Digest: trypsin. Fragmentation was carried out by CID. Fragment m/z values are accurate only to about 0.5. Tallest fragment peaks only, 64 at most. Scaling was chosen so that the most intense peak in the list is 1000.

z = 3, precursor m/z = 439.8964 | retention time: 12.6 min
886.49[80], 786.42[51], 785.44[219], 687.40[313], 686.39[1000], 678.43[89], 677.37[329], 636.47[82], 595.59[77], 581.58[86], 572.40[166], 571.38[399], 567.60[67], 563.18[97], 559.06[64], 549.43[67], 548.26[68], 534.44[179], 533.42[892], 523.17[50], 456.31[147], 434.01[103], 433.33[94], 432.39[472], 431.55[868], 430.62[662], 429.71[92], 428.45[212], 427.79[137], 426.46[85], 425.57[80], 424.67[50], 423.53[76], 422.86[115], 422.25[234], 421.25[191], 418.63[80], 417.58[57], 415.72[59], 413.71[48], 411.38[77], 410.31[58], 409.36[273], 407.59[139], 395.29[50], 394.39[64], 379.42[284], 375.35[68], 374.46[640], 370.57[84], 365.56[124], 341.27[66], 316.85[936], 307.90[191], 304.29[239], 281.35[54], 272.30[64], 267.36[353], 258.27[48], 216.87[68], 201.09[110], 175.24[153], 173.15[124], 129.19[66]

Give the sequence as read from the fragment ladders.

A neutral mass of 1316.667 Da follows from the precursor at m/z 439.8964 with charge 3+.

y series, reading in from the C-terminus, initial value water plus a proton (19.018):
y1 175.24: +156.22 = R
y2 304.29: +129.05 = E
y3 432.39: +128.10 = K/Q
y4 533.42: +101.03 = T
Going from the last y ion to the whole peptide (MH+): 784.25 = a gap that this step does not resolve

b ladder, starting at 1.007 for a proton, read from the N-terminus:
b? 341.27: +340.26 = a gap that this step does not resolve
b? 456.31: +115.04 = D
b? 571.38: +115.07 = D
b? 686.39: +115.01 = D
b? 785.44: +99.05 = V
b? 886.49: +101.05 = T
MH+ minus water minus the last b ion: 413.17 = a gap that this step does not resolve

What the steps support is [gap 340.26]DDDVT(K/Q)ER; they leave the rest open.

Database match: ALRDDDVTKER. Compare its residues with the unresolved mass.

The gap of 340.26 is ALR, calculated 340.222.
Calculated mass 1316.668 Da; observed 1316.667 Da.

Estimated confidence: 99%
Identified fragments:
y1 175.24
y2 304.29
y3 432.39
y3++ 216.87
y4 533.42
y4++ 267.36
y5++ 316.85
y6++ 374.46
y7++ 431.55
y9++ 567.60
b3 341.27
b4 456.31
b5 571.38
b6 686.39
b7 785.44
b8 886.49
y5-H2O++ 307.90
y7-H2O++ 422.86
p-H2O+++ 434.01
y3 iso1 433.33
y4 iso1 534.44
b6 iso1 687.40
b7 iso1 786.42